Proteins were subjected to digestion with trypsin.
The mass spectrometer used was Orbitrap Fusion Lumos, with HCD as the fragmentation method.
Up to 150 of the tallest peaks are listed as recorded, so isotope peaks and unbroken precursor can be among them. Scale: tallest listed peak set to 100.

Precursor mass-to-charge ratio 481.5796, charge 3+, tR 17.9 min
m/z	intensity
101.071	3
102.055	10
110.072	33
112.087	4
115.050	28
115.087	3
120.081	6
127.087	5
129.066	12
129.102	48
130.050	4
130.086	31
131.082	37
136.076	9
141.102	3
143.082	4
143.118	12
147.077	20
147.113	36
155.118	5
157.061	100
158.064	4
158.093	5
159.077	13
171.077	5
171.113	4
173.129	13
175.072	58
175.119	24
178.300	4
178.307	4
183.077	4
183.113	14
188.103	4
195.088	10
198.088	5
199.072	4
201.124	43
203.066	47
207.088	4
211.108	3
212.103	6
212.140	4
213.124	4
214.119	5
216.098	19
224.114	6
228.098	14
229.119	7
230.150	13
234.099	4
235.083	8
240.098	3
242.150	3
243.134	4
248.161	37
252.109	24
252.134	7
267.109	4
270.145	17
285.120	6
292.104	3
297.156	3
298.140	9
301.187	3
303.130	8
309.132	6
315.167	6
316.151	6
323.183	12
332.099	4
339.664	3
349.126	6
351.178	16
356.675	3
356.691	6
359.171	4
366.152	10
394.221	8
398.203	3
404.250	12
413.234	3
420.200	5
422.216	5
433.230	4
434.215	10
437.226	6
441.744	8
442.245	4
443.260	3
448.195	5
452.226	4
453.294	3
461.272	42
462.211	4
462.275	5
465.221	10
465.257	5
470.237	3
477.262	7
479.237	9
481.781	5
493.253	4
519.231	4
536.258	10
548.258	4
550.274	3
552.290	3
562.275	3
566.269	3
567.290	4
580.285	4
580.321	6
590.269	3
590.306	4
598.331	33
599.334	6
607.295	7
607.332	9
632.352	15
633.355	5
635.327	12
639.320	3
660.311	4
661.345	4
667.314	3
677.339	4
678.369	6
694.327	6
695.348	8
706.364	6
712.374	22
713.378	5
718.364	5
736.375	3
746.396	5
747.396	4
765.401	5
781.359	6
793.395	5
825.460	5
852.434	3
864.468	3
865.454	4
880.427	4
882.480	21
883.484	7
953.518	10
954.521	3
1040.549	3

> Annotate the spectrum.
y1 +K = 147.113, y2 +T = 248.161, y4 +GV = 404.250, y5 +G = 461.272, y6 +H = 598.331, y7 +N = 712.374, y7^2 = 356.691, y8 +L = 825.460, y8^2 = 413.234, y9 +G = 882.480, y9^2 = 441.744, y10 +A = 953.518, y10^2 = 477.262, y11 +S = 1040.549, b2 +SD = 203.066, b3 +L = 316.151, y1-H2O = 129.102, y1-NH3 = 130.086, y2-H2O = 230.150, y5-H2O = 443.260, y6-H2O = 580.321, y7-NH3 = 695.348, y9-H2O = 864.468, y9-NH3 = 865.454, y9-NH3^2 = 433.230, b3-H2O = 298.140, a2 = 175.072, int(SAG-H2O) = 198.088, int(GGV) = 214.119, int(SAG) = 216.098, int(AGL) = 242.150, int(HGG) = 252.109, int(SSAG) = 303.130, int(NHG) = 309.132, int(GGVT) = 315.167, int(HGGV) = 351.178, int(NHGG) = 366.152, int(GLNH) = 422.216, Imm-H = 110.072, y9^2 iso1 = 442.245, y5 iso1 = 462.275, y6 iso1 = 599.334, y7 iso1 = 713.378, y9 iso1 = 883.484, y10 iso1 = 954.521

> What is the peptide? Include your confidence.
SDLSSAGLNHGGVTK
Estimated probability: 0.99

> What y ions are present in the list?
y1, y2, y4, y5, y6, y7, y8, y9, y10 and y11.